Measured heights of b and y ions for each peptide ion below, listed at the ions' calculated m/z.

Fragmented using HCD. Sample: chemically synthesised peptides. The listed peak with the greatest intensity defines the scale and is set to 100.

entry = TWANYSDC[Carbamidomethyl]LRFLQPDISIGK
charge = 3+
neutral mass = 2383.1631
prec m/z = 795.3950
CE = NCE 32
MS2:
147.113 ... 10 y1
204.134 ... 50 y2
288.134 ... 100 b2
317.218 ... 21 y3
359.171 ... 15 b3
365.211 ... 2 y7++
404.250 ... 40 y4
473.214 ... 5 b4
517.334 ... 26 y5
632.361 ... 2 y6
636.278 ... 2 b5
637.367 ... 2 y11++
729.414 ... 48 y7
773.924 ... 11 y13++
831.438 ... 7 y14++
857.473 ... 4 y8
874.954 ... 27 y15++
956.485 ... 17 y16++
1013.507 ... 25 y17++
1049.025 ... 60 y18++
$$$$

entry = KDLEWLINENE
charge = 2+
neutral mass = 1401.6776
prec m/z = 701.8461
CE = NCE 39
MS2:
148.060 ... 100 y1
244.129 ... 20 b2
262.103 ... 37 y2
357.213 ... 16 b3
486.256 ... 22 b4
505.189 ... 7 y4
672.335 ... 38 b5
785.419 ... 67 b6
898.503 ... 28 b7
1012.546 ... 7 b8
1141.589 ... 6 b9
$$$$

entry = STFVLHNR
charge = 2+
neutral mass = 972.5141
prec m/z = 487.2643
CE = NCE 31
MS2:
175.119 ... 10 y1
189.087 ... 20 b2
270.156 ... 14 y4++
289.162 ... 16 y2
319.690 ... 13 y5++
336.155 ... 20 b3
393.224 ... 32 y6++
426.221 ... 59 y3
435.224 ... 9 b4
443.748 ... 9 y7++
539.305 ... 100 y4
548.308 ... 1 b5
638.373 ... 57 y5
685.367 ... 1 b6
785.442 ... 42 y6
799.410 ... 1 b7
886.489 ... 1 y7
$$$$

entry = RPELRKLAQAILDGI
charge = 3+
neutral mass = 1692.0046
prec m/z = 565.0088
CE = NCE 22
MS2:
132.102 ... 55 y1
189.123 ... 51 y2
304.150 ... 21 y3
417.234 ... 11 y4
521.319 ... 21 y10++
582.354 ... 11 b10++
638.896 ... 69 b11++
655.911 ... 7 y12++
695.438 ... 100 b12++
752.952 ... 90 b13++
781.462 ... 100 b14++
$$$$

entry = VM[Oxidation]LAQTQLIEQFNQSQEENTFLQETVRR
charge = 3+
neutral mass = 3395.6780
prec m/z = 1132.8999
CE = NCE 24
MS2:
247.111 ... 100 b2
330.693 ... 2 y5++
331.220 ... 1 y2
360.195 ... 72 b3
394.722 ... 10 y6++
431.232 ... 51 b4
451.264 ... 10 y7++
524.799 ... 8 y8++
531.336 ... 2 y4
559.291 ... 26 b5
575.322 ... 5 y9++
632.344 ... 10 y10++
660.339 ... 14 b6
696.865 ... 9 y11++
761.386 ... 11 y12++
788.397 ... 13 b7
825.416 ... 6 y13++
868.932 ... 16 y14++
901.481 ... 16 b8
932.961 ... 7 y15++
989.982 ... 26 y16++
1014.565 ... 13 b9
1063.517 ... 27 y17++
1127.546 ... 84 y18++
1143.608 ... 4 b10
1192.067 ... 79 y19++
1248.609 ... 62 y20++
1263.680 ... 1 y10
1271.666 ... 3 b11
1305.151 ... 55 y21++
1369.181 ... 42 y22++
1392.723 ... 1 y11
1418.735 ... 3 b12
1419.704 ... 78 y23++
1483.734 ... 66 y24++
1519.252 ... 54 y25++
1575.794 ... 57 y26++
1649.824 ... 2 y13
1660.836 ... 1 b14
$$$$

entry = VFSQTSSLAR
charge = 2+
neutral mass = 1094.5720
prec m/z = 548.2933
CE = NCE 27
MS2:
175.119 ... 3 y1
246.156 ... 3 y2
247.144 ... 34 b2
334.176 ... 6 b3
359.240 ... 2 y3
381.709 ... 3 y7++
425.225 ... 8 y8++
446.272 ... 5 y4
462.235 ... 1 b4
498.759 ... 10 y9++
533.304 ... 19 y5
563.282 ... 2 b5
634.352 ... 36 y6
762.410 ... 15 y7
849.442 ... 100 y8
850.430 ... 23 b8
996.511 ... 10 y9
$$$$

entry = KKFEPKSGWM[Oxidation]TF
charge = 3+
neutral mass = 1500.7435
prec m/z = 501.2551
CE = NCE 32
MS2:
129.102 ... 73 b2++
166.086 ... 100 y1
257.197 ... 21 b2
267.134 ... 73 y2
315.684 ... 2 b5++
379.732 ... 6 b6++
404.266 ... 9 b3
414.169 ... 2 y3
423.248 ... 2 b7++
451.758 ... 3 b8++
533.308 ... 45 b4
544.798 ... 43 b9++
618.316 ... 22 b10++
630.361 ... 6 b5
668.840 ... 9 b11++
758.456 ... 4 b6
845.488 ... 1 b7
902.509 ... 2 b8
1088.589 ... 2 b9
$$$$

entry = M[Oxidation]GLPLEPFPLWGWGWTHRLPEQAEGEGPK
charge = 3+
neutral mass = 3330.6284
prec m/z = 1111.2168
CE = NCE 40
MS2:
147.113 ... 16 y1
205.064 ... 97 b2
244.166 ... 26 y2
301.187 ... 54 y3
318.148 ... 100 b3
415.201 ... 4 b4
430.230 ... 5 y4
487.251 ... 36 y5
616.294 ... 14 y6
687.331 ... 15 y7
815.389 ... 7 y8
896.442 ... 6 y16++
1017.993 ... 10 y18++
1041.485 ... 21 y10
1111.586 ... 24 b10
1154.569 ... 9 y11
1216.101 ... 10 y21++
1310.670 ... 6 y12
1447.729 ... 8 y13
1548.776 ... 9 y14
1734.856 ... 7 y15
1791.877 ... 11 y16
$$$$

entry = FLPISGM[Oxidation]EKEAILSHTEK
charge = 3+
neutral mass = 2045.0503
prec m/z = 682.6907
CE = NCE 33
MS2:
147.113 ... 11 y1
261.160 ... 30 b2
276.155 ... 6 y2
357.693 ... 2 y6++
358.213 ... 2 b3
377.203 ... 20 y3
514.262 ... 14 y4
574.786 ... 1 b10++
601.294 ... 31 y5
642.843 ... 2 y11++
714.378 ... 35 y6
716.361 ... 5 y12++
744.872 ... 10 y13++
788.388 ... 100 y14++
827.462 ... 12 y7
844.930 ... 27 y15++
893.456 ... 100 y16++
898.499 ... 18 y8
1027.542 ... 15 y9
1155.637 ... 3 y10
1284.679 ... 3 y11
$$$$

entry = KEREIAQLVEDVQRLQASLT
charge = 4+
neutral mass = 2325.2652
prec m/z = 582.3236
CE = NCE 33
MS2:
120.066 ... 100 y1
233.150 ... 15 y2
258.145 ... 1 b2
320.182 ... 1 y3
328.690 ... 2 b5++
356.545 ... 1 b9+++
364.208 ... 5 b6++
391.219 ... 1 y4
399.559 ... 1 b10+++
414.246 ... 4 b3
428.238 ... 32 b7++
437.902 ... 1 b11+++
484.780 ... 74 b8++
534.314 ... 52 b9++
543.289 ... 1 b4
565.644 ... 13 b14+++
598.835 ... 16 b10++
603.339 ... 13 b15+++
646.025 ... 33 b16+++
656.349 ... 31 b11++
669.704 ... 20 b17+++
698.715 ... 4 b18+++
705.883 ... 6 b12++
727.410 ... 7 b6
769.912 ... 2 b13++
847.963 ... 4 b14++
855.468 ... 7 b7
904.505 ... 8 b15++
916.521 ... 1 y8
968.534 ... 13 b16++
968.552 ... 13 b8
1004.053 ... 5 b17++
1047.569 ... 9 b18++
1067.621 ... 2 b9
1196.663 ... 1 b10
$$$$

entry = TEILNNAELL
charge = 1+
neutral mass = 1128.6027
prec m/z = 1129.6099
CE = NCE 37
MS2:
132.102 ... 3 y1
231.098 ... 100 b2
245.186 ... 2 y2
344.182 ... 40 b3
457.266 ... 4 b4
571.309 ... 2 b5
685.352 ... 3 b6
756.389 ... 4 b7
$$$$

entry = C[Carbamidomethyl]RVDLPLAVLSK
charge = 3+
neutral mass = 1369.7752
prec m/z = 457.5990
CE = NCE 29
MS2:
147.113 ... 6 y1
234.145 ... 21 y2
266.121 ... 11 b4++
317.139 ... 3 b2
322.663 ... 3 b5++
347.229 ... 23 y3
364.239 ... 33 y7++
371.189 ... 13 b6++
416.207 ... 1 b3
446.297 ... 12 y4
463.250 ... 1 b8++
517.334 ... 46 y5
531.234 ... 100 b4
630.419 ... 26 y6
644.318 ... 93 b5
727.471 ... 24 y7
854.455 ... 5 b7
925.492 ... 2 b8
$$$$

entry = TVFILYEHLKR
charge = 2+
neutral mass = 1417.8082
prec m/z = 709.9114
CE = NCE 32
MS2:
175.119 ... 29 y1
201.123 ... 72 b2
303.214 ... 9 y2
341.703 ... 2 y5++
348.192 ... 72 b3
416.298 ... 7 y3
423.235 ... 7 y6++
461.276 ... 13 b4
479.777 ... 22 y7++
536.319 ... 16 y8++
553.357 ... 29 y4
574.360 ... 4 b5
609.853 ... 48 y9++
659.388 ... 4 y10++
682.399 ... 28 y5
845.463 ... 84 y6
958.547 ... 100 y7
1003.525 ... 2 b8
1071.631 ... 39 y8
1116.609 ... 2 b9
1218.699 ... 56 y9
$$$$